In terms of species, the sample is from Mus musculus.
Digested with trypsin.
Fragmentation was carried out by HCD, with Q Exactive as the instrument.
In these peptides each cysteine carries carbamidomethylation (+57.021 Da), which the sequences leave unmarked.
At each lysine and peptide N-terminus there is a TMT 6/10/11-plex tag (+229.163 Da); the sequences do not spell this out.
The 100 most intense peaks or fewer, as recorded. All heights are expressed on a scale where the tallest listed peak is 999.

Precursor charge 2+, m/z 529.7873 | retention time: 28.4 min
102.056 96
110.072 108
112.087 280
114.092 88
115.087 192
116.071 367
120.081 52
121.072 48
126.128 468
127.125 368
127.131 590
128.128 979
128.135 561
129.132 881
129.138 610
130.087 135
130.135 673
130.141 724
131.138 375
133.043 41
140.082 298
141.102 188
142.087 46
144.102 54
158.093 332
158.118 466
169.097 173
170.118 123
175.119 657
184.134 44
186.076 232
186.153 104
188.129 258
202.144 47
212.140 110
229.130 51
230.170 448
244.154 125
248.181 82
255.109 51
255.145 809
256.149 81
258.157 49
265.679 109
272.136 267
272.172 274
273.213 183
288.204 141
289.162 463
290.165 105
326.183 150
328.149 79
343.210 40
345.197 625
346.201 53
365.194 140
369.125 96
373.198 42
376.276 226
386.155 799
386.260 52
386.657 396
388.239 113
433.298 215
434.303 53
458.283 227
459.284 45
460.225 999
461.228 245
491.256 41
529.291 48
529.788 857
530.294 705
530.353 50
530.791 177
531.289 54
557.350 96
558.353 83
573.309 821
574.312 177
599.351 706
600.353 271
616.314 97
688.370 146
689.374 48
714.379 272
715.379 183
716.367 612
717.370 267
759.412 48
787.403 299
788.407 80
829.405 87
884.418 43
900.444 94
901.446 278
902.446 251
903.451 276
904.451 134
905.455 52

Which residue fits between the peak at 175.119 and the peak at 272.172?
The step is 97.053; proline (P) has residue mass 97.053 and matches it.

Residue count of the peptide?
Peptide length = 7 residues.

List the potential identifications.
  DDLE[Methyl]APR [very likely, 90%]

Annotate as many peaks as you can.
460.23 is b2; 128.13 is tag reporter; 129.13 is tag reporter; 529.79 is parent(2+); 573.31 is b3; 255.15 is y2-NH3; 130.14 is tag reporter; 599.35 is y5; 530.29 is parent(2+) 13C; 130.14 is tag reporter; 175.12 is y1; 345.20 is b1; 716.37 is b4; 129.14 is tag reporter; 127.13 is tag reporter; 128.14 is tag reporter; 126.13 is tag reporter; 230.17 is tag ion; 131.14 is tag reporter; 127.13 is tag reporter; 158.09 is y1-NH3; 787.40 is b5; 112.09 is imm. R-NH3; 272.17 is y2; 714.38 is y6; 600.35 is y5 13C; 717.37 is b4 13C; 461.23 is b2 13C; 141.10 is internal AP-CO; 715.38 is y6 13C; 574.31 is b3 13C; 530.79 is parent(2+) 13C2; 169.10 is internal AP; 326.18 is y3-NH3; 688.37 is a4; 256.15 is y2-NH3 13C; 788.41 is b5 13C; 531.29 is parent(2+) 13C3; 346.20 is b1 13C; 689.37 is a4 13C; 759.41 is a5; 343.21 is y3

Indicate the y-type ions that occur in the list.
y1, y2, y3, y5 and y6.

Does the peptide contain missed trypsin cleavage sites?
No.

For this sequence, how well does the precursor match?
m/z calculated: 529.7876. Resulting error: -0.6 ppm.